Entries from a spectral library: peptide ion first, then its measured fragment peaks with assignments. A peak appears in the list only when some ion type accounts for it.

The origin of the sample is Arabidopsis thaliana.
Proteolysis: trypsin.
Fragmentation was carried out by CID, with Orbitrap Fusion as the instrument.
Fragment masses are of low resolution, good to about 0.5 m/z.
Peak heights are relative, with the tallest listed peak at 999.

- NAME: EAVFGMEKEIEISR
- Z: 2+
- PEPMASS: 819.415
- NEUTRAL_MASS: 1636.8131
m/z;rel_int;assignment
746.54;255;y6
810.37;999;parent-H2O++
874.60;165;y7
1191.89;171;y10
1338.62;99;y11
Confidence: 0.99

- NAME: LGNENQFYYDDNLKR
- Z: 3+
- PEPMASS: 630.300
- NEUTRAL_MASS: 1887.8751
m/z;rel_int;assignment
414.29;134;b4
462.27;121;y7++
543.82;290;y8++
573.68;579;y13+++
617.26;421;y9++
681.57;111;y10++
738.34;336;y11++
802.79;220;y12++
803.34;170;b7
860.31;394;y13++
888.44;999;y14++
923.41;77;y7
Confidence: 0.99

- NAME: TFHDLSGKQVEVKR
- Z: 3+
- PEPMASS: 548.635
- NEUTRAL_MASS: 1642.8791
m/z;rel_int;assignment
386.23;68;b3
434.86;548;b8-H2O++ or y7-H2O++
466.00;999;y12+++
507.79;191;b9++
513.26;151;y4-H2O
516.09;135;y9++
629.81;270;y11++
630.42;118;y5
698.84;364;y12++
Confidence: 0.99

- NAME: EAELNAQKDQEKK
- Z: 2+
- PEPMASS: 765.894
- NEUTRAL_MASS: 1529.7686
m/z;rel_int;assignment
275.13;107;y2
329.99;117;b3
529.14;105;a5
532.04;268;y4
556.99;134;b5
601.28;104;y10++
692.28;78;y12-H2O++
756.93;999;parent-H2O++
974.50;158;y8
999.43;173;b9
1088.63;99;y9
1127.43;130;b10
1128.49;96;b10 isotope
1256.46;163;b11
Confidence: 0.99